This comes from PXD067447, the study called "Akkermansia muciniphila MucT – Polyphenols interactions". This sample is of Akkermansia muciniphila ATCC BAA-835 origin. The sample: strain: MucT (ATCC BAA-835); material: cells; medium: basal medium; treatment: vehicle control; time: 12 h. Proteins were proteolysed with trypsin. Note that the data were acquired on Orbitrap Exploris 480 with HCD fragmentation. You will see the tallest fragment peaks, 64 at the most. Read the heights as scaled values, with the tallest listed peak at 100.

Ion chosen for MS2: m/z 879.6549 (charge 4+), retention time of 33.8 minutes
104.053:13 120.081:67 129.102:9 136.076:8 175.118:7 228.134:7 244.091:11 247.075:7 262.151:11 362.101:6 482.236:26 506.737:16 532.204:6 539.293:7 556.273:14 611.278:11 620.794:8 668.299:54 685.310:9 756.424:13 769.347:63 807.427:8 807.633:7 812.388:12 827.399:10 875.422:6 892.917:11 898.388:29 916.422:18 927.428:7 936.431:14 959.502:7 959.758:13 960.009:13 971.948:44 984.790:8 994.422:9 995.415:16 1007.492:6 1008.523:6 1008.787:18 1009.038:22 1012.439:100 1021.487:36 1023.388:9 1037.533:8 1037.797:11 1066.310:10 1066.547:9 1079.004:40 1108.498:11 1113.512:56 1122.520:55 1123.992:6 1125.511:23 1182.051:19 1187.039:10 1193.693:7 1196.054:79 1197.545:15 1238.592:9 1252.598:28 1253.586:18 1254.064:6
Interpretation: IGRPDASDAEVEEAGRMSAVDSFINETGEGYSR 99%
PTMs: none; Calculated mass: 3514.5907 Da; Backbone bonds with an ion: 22 of 32; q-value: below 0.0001; From protein: ABC transporter related (Amuc_0157, B2ULV7); Protein positions: 465-497; Organism: Akkermansia muciniphila
Fragment matches: imm M at 104.053 | imm F at 120.081 | imm Y at 136.076 | y1+ at 175.118 | IN internal at 228.134 | NE internal at 244.091 | y2+ at 262.151 | y4+ at 482.236 | b10++ at 506.737 | b5+ at 539.293 | b11++ at 556.273 | y5+ at 611.278 | b12++ at 620.794 | y6+ at 668.299 | b13++ at 685.310 | y7+ at 769.347 | b8+ at 812.388 | b16++ at 827.399 | b17++ at 892.917 | y8+ at 898.388 | b26+++ at 916.422 | b18-H2O++ at 927.428 | b18++ at 936.431 | b19++ at 971.948 | y9-H2O+ at 994.422 | y9-NH3+ at 995.415 | y9+ at 1012.439 | b20++ at 1021.487 | b21++ at 1079.004 | y10-NH3+ at 1108.498 | b22-H2O++ at 1113.512 | b22++ at 1122.520 | y10+ at 1125.511 | b23-H2O++ at 1187.039 | b23++ at 1196.054 | b24++ at 1252.598